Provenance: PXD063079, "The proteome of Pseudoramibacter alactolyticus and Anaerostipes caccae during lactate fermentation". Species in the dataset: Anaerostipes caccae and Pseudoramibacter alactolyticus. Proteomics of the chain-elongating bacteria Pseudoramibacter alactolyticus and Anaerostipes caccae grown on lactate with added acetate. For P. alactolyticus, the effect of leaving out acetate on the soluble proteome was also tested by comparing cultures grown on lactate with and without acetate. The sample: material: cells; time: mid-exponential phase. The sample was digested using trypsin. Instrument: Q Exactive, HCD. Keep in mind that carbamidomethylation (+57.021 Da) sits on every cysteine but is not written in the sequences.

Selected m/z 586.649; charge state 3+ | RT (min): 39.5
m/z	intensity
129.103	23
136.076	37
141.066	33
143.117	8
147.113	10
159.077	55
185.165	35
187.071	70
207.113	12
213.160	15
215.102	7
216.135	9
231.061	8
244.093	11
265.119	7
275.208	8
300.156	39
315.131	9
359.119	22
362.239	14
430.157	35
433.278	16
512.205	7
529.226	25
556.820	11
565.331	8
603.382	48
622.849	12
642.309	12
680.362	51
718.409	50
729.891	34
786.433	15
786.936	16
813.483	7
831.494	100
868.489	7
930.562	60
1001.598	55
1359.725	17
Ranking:
- GELVDDQAVLDGLASKK, probability 99%
Calculated mass: 1756.9207 Da; Matched intensity: 86%; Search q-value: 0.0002; From protein: D-3-phosphoglycerate dehydrogenase (pdxB, B0MCE6); Species: Anaerostipes caccae; Observed mass: 1756.925 Da; Residues the ladder does not order: G1-E2, G12-L13
Assigned peaks:
129.10 → y1-H2O
147.11 → y1
159.08 → a2
185.17 → internal LV-CO
187.07 → b2
213.16 → internal LV
215.10 → internal VD
216.14 → internal SK
231.06 → internal DD
244.09 → internal DQ
275.21 → y2
300.16 → b3
315.13 → internal DQA
359.12 → internal DDQ
362.24 → y3
430.16 → internal DDQA
433.28 → y4
556.82 → y11-NH3++
565.33 → y11++
603.38 → y6
622.85 → y12++
680.36 → y13++
718.41 → y7
729.89 → y14++
786.43 → y15++
786.94 → y15++ M+1
813.48 → y8-H2O
831.49 → y8
930.56 → y9
1001.60 → y10
1359.73 → y13